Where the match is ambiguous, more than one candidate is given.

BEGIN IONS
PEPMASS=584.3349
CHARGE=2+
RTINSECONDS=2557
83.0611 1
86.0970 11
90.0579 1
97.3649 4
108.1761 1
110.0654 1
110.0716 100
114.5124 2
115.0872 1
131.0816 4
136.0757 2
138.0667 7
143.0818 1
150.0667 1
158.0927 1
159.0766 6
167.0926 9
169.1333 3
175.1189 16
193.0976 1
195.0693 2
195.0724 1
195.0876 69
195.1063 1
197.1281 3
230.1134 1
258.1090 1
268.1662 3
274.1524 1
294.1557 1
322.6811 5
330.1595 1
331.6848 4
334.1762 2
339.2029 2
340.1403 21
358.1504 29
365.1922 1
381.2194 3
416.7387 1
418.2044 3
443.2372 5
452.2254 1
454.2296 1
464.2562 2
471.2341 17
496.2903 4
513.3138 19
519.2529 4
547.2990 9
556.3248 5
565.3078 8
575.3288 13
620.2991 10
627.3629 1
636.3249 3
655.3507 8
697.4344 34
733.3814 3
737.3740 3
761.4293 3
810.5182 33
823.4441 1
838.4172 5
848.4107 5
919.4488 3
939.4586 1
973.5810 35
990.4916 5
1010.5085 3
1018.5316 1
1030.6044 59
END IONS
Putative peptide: HGYLLAPAVAR (prob. 0.99)
Mods: none | Molecular formula: C54H86N16O13 | Backbone bonds with an ion: 7 of 10 | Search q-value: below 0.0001 | Organism: Paracoccus denitrificans | Precursor neutral mass: 1166.655 Da
Peak assignments:
- immonium L/I, 86.0970
- immonium H, 110.0716
- immonium Y, 136.0757
- y1-NH3+, 158.0927
- a2+, 167.0926
- y1+, 175.1189
- b2+, 195.0876
- internal PAV, 268.1662
- a3+, 330.1595
- internal GYL, 334.1762
- internal APAV, 339.2029
- b3-H2O+, 340.1403
- b3+, 358.1504
- a4+, 443.2372
- b4+, 471.2341
- y5-NH3+, 496.2903
- y5+, 513.3138
- precursor-H2O++, 575.3288
- a6+, 627.3629
- b6+, 655.3507
- y7+, 697.4344
- y8+, 810.5182
- b8+, 823.4441
- y9+, 973.5810
- y10+, 1030.6044

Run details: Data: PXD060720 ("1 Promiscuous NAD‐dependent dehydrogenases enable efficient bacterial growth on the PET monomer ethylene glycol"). The sample derives from Paracoccus denitrificans SD1. The sample: material: cells. The protein sample was treated with trypsin for digestion. Fragmentation was carried out by HCD, with Orbitrap Exploris 480 as the instrument.